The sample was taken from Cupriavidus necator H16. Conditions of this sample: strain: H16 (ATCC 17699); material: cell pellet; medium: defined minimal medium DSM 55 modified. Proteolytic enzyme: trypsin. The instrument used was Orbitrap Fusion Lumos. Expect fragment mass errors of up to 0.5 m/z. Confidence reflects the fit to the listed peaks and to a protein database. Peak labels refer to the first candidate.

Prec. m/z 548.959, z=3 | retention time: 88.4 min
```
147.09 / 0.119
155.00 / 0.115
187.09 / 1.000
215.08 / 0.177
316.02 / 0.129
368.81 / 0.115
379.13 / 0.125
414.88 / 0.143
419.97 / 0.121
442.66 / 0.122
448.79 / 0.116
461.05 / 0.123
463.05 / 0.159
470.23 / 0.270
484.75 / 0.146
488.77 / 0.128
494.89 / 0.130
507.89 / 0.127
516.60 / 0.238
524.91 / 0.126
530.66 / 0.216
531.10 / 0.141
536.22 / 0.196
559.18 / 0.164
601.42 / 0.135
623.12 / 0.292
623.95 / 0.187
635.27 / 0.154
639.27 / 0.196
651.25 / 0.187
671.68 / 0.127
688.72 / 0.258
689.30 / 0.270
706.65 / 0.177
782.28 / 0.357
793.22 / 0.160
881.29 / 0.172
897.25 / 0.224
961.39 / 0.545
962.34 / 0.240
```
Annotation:
379.13 y(3) +GM(+15.99)R
623.12 y(5) +DE
368.81 y(6)²⁺ +I
793.22 y(7) +G
961.39 y(9) +PA
651.25 y(12)²⁺ +VKI
215.08 b(2) +TL
187.09 a(2)
316.02 a(3)
962.34 y(9) 13C
Peptide: TLEVKIPAGIDEGM(+15.99)R
Reliability: 0.99
Molecular formula: C70H121N19O24S | Theoretical neutral mass: 1643.8553 Da | Bond coverage: 7 of 14 | Source protein: Chaperone protein DnaJ (dnaJ, Q0K758) | Residues: 221-235 | Protein's organism: Cupriavidus necator | Precursor neutral mass: 1643.855 Da | Order not shown by the fragments: T1-L2, V4-I6, P7-A8, D11-E12, G13-R15